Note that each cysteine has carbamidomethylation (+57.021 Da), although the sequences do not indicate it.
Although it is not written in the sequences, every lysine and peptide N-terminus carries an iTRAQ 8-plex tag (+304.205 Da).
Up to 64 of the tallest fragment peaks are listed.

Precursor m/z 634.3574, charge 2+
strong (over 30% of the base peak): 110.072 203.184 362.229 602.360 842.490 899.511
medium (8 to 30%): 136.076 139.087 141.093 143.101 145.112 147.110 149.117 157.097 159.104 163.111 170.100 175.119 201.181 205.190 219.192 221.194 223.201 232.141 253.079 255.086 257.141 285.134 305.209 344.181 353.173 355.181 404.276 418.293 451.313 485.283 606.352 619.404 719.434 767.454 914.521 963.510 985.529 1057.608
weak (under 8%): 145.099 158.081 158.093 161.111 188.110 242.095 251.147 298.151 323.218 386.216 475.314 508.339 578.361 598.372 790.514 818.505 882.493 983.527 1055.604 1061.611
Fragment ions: 602.360 -> parent-CH4SO^2, 362.229 -> b1, 842.490 -> y8-CH4SO, 175.119 -> y1, 719.434 -> b4, 305.209 -> tag ion, 606.352 -> b3, 232.141 -> y2, 485.283 -> y5-CH4SO, 158.093 -> y1-NH3, 790.514 -> a5, 578.361 -> a3, 386.216 -> y4-CH4SO, 818.505 -> b5
Candidate peptides:
* GPFLVAM[Oxidation]GR | 90%
Modifications: oxidation on M7 | Molecular formula: C50[13C]7H94N15[15N]O14S | Intensity explained: 24% | Bond coverage: 6 of 8 | Order taken from the database: P2-F3, A6-M7

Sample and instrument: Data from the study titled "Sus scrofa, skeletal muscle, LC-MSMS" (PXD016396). The analysed material came from Sus scrofa domesticus. Recorded for this sample: run type: fraction series; strain: Duroc x Landrace x Large White crossbred; material: longissimus dorsi skeletal muscle; multiplexed diets: control (1.31% lysine), lysine deficiency (0.83% lysine), lysine rescue, pooled reference; fraction: 12. Peptides were produced with trypsin as the protease. How were the spectra acquired? On Orbitrap Fusion, using HCD.